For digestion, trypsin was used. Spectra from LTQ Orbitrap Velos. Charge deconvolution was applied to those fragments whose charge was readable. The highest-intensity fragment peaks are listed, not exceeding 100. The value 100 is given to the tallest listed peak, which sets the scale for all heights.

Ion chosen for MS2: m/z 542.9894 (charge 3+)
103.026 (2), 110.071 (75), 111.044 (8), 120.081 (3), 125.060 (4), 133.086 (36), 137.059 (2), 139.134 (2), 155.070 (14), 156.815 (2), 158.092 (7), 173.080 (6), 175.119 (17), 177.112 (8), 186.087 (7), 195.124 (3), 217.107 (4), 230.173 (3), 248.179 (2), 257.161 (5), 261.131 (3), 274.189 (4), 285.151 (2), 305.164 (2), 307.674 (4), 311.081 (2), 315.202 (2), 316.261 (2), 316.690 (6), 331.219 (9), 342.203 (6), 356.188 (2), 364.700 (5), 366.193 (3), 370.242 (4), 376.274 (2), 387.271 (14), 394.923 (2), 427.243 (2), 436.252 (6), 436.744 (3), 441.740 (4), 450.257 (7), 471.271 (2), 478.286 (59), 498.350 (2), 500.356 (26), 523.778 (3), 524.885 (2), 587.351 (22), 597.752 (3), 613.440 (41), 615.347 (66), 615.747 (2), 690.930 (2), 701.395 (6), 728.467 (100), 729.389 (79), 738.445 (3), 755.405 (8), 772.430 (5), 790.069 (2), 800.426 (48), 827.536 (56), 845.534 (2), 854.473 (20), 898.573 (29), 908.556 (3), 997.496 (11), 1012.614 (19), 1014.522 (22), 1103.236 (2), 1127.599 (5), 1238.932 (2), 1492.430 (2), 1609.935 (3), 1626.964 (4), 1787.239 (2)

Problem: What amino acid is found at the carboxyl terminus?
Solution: Arginine, symbol R.

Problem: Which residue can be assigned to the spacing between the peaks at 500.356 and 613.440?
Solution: It works out to 113.084, which fits leucine or isoleucine (L/I) (residue mass 113.084).

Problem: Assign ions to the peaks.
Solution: 175.119: y1 | 274.189: y2 | 387.271: y3 | 500.356: y4 | 613.440: y5 | 728.467: y6 | 827.536: y7 | 898.573: y8 | 1012.614: y9 | 331.219: b1 | 478.286: b2 | 615.347: b3 | 729.389: b4 | 800.426: b5 | 1014.522: b7 | 1127.599: b8 | 158.092: y1-NH3 | 257.161: y2-NH3 | 370.242: y3-NH3 | 441.740: b6-NH3(2+) | 997.496: b7-NH3 | 587.351: a3 | 701.395: a4 | 772.430: a5 | 1626.964: p | 186.087: int NA | 342.203: int DLI | 110.071: H immonium | 120.081: F immonium

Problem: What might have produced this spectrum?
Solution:
  [+229.1629]-TFHNAVDLIIVR: 0.99

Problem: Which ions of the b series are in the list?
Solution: b1, b2, b3, b4, b5, b7 and b8.

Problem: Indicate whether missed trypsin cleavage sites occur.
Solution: Zero.